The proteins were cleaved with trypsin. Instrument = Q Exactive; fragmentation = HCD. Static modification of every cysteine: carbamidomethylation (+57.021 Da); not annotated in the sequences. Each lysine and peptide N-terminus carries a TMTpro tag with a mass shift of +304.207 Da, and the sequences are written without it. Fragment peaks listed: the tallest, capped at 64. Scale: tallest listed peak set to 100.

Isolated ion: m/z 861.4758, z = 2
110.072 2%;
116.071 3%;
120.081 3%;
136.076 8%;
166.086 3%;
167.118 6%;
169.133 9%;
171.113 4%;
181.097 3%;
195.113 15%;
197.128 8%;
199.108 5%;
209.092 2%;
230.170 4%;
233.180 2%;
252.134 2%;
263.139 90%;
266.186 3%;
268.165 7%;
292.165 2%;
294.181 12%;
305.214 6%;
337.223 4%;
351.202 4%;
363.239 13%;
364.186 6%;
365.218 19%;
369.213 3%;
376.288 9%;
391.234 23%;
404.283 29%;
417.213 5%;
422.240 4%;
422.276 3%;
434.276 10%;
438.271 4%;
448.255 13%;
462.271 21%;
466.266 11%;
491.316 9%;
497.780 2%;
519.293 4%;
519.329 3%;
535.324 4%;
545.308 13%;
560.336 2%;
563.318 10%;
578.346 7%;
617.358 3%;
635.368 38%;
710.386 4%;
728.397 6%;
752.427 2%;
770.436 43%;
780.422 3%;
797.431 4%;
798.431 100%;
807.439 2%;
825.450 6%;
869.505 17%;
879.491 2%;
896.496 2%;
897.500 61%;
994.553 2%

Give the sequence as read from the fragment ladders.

The 2+ precursor at m/z 861.4758 corresponds to a neutral mass of 1720.937 Da.

We read the y series from the C-terminus, starting from water plus a proton (19.018):
y1 166.086: +147.068 = F
y2 263.139: +97.053 = P
y3 364.186: +101.047 = T
y? 728.397: +364.211 = a gap of unknown composition
y? 825.450: +97.053 = P
Subtract the last y ion from the whole peptide (MH+): 896.49 = a gap of unknown composition

Reading the b ions from the N-terminus, with a proton (1.007) as the start:
b1 404.283: +403.276 = V with the terminal +304.21
b2 491.316: +87.033 = S
b3 578.346: +87.030 = S
b4 635.368: +57.022 = G
b5 798.431: +163.063 = Y
b6 897.500: +99.069 = V
b7 994.553: +97.053 = P

These singly charged ions give only part of the sequence: VSSGYVP<364.211>TPF.

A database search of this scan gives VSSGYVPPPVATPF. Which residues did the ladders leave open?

364.211 = PPVA (calculated 364.211)
Calculated mass 1720.936 Da; observed 1720.937 Da.

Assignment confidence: very high, 99%
Fragment ions: 798.431 b(5), 263.139 y(2), 897.500 b(6), 770.436 a(5), 635.368 b(4), 404.283 b(1), 391.234 int. VPPP, 462.271 int. PPPVA, 365.218 int. PPVA, 869.505 a(6), 195.113 int. PP, 294.181 int. VPP, 466.266 int. PPVAT, 563.318 int. PPPVAT, 169.133 int. VP-CO, 376.288 a(1), 491.316 b(2), 136.076 immonium Y, 197.128 int. VP, 268.165 int. PVA, 578.346 b(3), 825.450 y(8), 728.397 y(7), 167.118 int. PP-CO, 305.214 intact tag, 364.186 y(3), 199.108 int. TP, 417.213 y(4)-H2O, 171.113 int. VA, 710.386 y(7)-H2O, 181.097 int. TP-H2O, 369.213 int. PVAT, 166.086 y(1), 120.081 immonium F, 780.422 b(5)-H2O, 617.358 b(4)-H2O, 879.491 b(6)-H2O, 807.439 y(8)-H2O, 560.336 b(3)-H2O, 994.553 b(7), 292.165 int. PPP